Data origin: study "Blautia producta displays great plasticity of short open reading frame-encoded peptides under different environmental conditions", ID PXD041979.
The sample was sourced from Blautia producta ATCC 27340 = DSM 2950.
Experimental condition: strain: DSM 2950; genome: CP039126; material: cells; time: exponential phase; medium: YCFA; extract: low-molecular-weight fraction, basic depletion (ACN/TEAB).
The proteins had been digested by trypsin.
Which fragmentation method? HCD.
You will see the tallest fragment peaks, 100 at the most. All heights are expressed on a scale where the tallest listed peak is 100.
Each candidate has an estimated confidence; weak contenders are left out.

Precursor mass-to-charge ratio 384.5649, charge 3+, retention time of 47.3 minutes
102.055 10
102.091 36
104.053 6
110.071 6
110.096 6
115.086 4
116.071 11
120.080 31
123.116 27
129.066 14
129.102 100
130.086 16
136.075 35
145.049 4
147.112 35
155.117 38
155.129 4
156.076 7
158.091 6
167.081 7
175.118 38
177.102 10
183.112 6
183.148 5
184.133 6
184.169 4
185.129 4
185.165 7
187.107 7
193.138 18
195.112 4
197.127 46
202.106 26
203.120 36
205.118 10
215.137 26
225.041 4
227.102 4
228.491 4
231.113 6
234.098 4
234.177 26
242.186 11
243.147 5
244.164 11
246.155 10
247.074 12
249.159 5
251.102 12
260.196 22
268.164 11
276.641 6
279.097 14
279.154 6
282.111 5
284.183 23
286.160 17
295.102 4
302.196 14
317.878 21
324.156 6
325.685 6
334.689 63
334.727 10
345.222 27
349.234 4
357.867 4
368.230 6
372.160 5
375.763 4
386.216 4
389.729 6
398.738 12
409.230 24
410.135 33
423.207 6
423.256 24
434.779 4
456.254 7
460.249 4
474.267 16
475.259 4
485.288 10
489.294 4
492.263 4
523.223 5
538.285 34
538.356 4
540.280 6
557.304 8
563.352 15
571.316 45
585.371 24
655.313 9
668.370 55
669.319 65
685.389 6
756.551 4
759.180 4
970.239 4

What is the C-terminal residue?
It is arginine (R).

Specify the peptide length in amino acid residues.
The peptide is 10 residues long.

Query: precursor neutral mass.
Using (m/z − 1.00728) × 3, the mass is 1150.673 Da.

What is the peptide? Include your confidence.
EILKPPEVAR (confident, 99%)

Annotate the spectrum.
* 102.055 = a1
* 158.091 = y1-17
* 175.118 = y1
* 215.137 = a2
* 246.155 = y2
* 286.160 = y5(2+)
* 324.156 = int PPE
* 325.685 = y6-18(2+)
* 334.689 = y6(2+)
* 345.222 = y3
* 389.729 = y7-18(2+)
* 398.738 = y7(2+)
* 456.254 = y4-18
* 474.267 = y4
* 563.352 = b5-18
* 571.316 = y5
* 668.370 = y6